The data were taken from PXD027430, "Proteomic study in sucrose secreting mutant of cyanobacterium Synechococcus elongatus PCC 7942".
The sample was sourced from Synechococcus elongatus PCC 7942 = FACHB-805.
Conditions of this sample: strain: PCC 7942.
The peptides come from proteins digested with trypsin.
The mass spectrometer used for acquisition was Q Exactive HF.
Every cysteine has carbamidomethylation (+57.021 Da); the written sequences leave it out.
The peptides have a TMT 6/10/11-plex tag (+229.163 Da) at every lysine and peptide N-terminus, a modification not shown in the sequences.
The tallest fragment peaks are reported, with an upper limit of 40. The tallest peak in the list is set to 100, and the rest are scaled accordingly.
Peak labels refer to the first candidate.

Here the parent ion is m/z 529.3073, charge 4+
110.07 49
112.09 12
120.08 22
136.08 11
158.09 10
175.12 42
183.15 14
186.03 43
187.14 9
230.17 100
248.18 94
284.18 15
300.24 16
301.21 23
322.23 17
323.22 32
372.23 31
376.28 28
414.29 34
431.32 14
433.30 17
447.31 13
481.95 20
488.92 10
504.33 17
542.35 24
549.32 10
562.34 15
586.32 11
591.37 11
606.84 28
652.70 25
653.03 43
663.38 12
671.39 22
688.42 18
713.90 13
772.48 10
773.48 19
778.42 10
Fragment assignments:
y1 376.28
y2 447.31
y3 504.33
y4 591.37
y5 688.42
y8^3 372.23
y11^3 481.95
b1 301.21
b2 414.29
b3 542.35
b4 671.39
b10^2 713.90
y8-17^2 549.32
y9-17^2 606.84
y10-17^2 663.38
y12-17^2 778.42
Imm-R-17 112.09
tag ion 230.17
Matches: {"ALQETIDRNRPSGAK": "99%"}
Molecular formula: C84[13C]8H158N26[15N]2O28
Calculated mass: 2113.2009 Da
Precursor error: -0.4 ppm
Explained intensity: 44%
Order not shown by the fragments: T5-D7, R8-R10